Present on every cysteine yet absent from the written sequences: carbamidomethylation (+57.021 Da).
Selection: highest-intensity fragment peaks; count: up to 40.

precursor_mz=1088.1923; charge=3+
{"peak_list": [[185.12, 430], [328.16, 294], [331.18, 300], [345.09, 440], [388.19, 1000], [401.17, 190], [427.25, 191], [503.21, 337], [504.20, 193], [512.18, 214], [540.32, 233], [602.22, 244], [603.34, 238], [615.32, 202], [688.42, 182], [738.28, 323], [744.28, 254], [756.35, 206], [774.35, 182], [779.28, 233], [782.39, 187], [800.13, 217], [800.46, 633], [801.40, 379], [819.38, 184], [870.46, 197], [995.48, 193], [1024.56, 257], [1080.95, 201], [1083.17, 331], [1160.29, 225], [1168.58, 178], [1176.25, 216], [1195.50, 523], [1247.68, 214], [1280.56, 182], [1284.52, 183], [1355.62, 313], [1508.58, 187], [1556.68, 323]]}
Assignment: VIDDNFGLTEGLMTTVHAM(+15.99)TATQPTVDGPSK (85%)
Formula: C139H224N36O50S2
Calculated mass: 3261.5533 Da
Explained intensity: 51%
Cleavages seen: 8 of 30
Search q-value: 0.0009
Neutral mass: 3261.555 Da
Peak identities: 185.12: a2, 328.16: b3, 331.18: y3, 388.19: y4, 401.17: y8(2+), 503.21: y5, 602.22: y6, 744.28: b7-NH3, 779.28: y15(2+), 782.39: y8-H2O, 800.46: y8, 801.40: y8 13C, 819.38: y16-H2O(2+), 1195.50: y23(2+), 1280.56: b24(2+) or y25(2+), 1556.68: y15

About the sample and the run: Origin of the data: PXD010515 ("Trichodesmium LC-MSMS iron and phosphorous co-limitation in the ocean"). The material is from Trichodesmium erythraeum IMS101. Sample details: strain: IMS101. Digestion: trypsin. Spectra from Orbitrap Fusion. Low-resolution MS/MS; allow 0.5 m/z on fragment masses.